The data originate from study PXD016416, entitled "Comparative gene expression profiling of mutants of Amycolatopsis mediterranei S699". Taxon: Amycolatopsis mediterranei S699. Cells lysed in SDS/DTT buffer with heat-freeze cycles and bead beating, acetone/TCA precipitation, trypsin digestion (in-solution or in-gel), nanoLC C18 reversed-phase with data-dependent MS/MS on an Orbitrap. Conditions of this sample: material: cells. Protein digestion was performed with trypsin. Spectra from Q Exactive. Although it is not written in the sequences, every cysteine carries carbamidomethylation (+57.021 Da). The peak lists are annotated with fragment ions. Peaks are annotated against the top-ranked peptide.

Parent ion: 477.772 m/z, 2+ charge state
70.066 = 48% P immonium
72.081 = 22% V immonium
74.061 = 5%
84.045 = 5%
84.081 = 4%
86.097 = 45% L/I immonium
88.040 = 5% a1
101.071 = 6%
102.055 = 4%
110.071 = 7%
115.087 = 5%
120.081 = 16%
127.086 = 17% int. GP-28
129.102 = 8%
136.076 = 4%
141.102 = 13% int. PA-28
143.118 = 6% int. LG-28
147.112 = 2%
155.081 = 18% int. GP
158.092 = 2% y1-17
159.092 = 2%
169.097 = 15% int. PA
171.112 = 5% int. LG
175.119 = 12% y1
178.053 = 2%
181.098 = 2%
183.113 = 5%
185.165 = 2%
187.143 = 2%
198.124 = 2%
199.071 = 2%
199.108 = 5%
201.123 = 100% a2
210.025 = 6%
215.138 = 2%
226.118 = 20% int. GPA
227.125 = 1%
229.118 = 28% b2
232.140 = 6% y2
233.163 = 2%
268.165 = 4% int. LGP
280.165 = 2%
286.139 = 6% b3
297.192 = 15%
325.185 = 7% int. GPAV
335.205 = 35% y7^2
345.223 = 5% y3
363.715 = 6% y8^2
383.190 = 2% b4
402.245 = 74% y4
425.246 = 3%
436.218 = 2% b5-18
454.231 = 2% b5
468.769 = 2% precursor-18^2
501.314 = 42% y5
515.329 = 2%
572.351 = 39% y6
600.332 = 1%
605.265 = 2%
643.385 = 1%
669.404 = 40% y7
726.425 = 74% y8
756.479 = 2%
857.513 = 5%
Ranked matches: {"DLGPAVGLGR": "99%"}
Theoretical neutral mass: 953.5294 Da
Bond coverage: 8 of 9
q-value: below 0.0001
Source protein: Pseudouridine-5'-phosphate glycosidase (psuG, A0A9R0NUZ4)
Organism: Amycolatopsis mediterranei